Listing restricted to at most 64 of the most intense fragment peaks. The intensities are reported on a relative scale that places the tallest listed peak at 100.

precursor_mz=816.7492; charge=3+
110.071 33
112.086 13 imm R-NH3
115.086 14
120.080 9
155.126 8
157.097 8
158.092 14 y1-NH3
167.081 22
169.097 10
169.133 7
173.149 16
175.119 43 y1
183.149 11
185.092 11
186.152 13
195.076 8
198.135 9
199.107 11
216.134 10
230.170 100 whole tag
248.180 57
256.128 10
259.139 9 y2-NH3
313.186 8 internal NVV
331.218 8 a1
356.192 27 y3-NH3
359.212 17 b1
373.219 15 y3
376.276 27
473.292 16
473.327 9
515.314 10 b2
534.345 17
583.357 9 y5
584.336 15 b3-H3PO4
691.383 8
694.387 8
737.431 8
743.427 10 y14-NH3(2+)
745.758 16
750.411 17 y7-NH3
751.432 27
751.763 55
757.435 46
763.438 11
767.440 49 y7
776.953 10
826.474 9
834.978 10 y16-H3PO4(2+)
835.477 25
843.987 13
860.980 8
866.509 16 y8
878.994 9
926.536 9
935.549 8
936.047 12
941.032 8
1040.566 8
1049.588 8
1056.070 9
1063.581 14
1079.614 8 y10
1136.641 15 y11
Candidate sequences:
  [TMT6plex]-ERS[Phospho]PS[Phospho]PLRGNVVPSPLPTR - 0.99
Modifications: a TMT 6/10/11-plex tag on the N-terminus, phosphorylation on S3 and phosphorylation on S5
Chemical formula: C97[13C]4H173N30[15N]O35P2
Calculated monoisotopic mass: 2447.2290 Da
Share of listed intensity explained: 38%
Backbone bonds with an ion: 9 of 18
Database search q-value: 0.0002
Source protein: Calcium-regulated heat-stable protein 1 (CARHSP1, Q9Y2V2)
Residues: 28-46
Organism: Homo sapiens
Neutral mass: 2447.226 Da

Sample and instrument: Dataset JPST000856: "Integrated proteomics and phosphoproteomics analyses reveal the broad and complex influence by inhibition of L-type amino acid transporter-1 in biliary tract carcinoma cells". Sample from Homo sapiens. Experimental condition: strain: HuCCT1; material: biliary tract cancer cells; extract: IMAC phosphopeptide enrichment. The proteins were cleaved with trypsin. The spectra were recorded on Q Exactive.